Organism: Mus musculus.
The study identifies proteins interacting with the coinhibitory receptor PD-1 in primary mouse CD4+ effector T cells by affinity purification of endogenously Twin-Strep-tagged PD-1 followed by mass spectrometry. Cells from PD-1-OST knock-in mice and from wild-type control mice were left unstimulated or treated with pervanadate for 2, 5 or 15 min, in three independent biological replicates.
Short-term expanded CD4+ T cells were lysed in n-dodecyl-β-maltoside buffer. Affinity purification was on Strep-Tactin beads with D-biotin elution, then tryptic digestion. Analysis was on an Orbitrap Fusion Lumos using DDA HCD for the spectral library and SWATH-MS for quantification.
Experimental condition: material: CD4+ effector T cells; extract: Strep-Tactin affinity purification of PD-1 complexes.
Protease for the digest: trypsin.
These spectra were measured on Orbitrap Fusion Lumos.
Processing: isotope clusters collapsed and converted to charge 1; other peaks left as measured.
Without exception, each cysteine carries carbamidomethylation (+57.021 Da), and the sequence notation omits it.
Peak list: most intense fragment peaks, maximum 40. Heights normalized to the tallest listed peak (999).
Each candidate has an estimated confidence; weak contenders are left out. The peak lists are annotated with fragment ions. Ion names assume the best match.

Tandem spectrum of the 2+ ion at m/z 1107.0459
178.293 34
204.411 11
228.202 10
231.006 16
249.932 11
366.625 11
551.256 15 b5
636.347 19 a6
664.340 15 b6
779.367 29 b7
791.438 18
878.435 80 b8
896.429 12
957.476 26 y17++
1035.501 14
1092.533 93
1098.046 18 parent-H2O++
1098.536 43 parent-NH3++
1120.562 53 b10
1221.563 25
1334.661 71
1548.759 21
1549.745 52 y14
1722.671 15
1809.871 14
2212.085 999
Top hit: LGEHNIN[+0.9840]VLEGNEQFVNSAK
Certainty: fairly confident
Precursor error: +0.6 ppm
Bonds covered: 6 of 19
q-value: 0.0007
Observed mass: 2212.077 Da
Order not fixed by the main ion series: L1-E3, H4-N5, L9-E10, G11-K20